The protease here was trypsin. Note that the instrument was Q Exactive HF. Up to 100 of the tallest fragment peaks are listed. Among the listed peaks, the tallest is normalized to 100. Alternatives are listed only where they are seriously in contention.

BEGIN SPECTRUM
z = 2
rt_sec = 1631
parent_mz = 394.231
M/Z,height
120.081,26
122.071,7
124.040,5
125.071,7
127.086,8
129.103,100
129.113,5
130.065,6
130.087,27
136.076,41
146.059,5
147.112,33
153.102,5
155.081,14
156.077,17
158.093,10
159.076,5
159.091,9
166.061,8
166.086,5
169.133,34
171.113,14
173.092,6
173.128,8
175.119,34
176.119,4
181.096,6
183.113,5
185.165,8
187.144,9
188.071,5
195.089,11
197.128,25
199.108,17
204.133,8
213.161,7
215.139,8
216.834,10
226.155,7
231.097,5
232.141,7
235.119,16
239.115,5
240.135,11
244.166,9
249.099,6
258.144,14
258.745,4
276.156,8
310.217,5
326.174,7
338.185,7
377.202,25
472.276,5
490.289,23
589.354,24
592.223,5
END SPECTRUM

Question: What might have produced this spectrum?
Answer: TPVLTEK
Estimated confidence: 98%
Could also be: none found

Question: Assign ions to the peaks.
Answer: 129.103 -> y1-H2O, 130.087 -> y1-NH3, 147.112 -> y1, 171.113 -> a2, 181.096 -> b2-H2O, 199.108 -> b2, 258.144 -> y2-H2O, 276.156 -> y2, 377.202 -> y3, 472.276 -> y4-H2O, 490.289 -> y4, 589.354 -> y5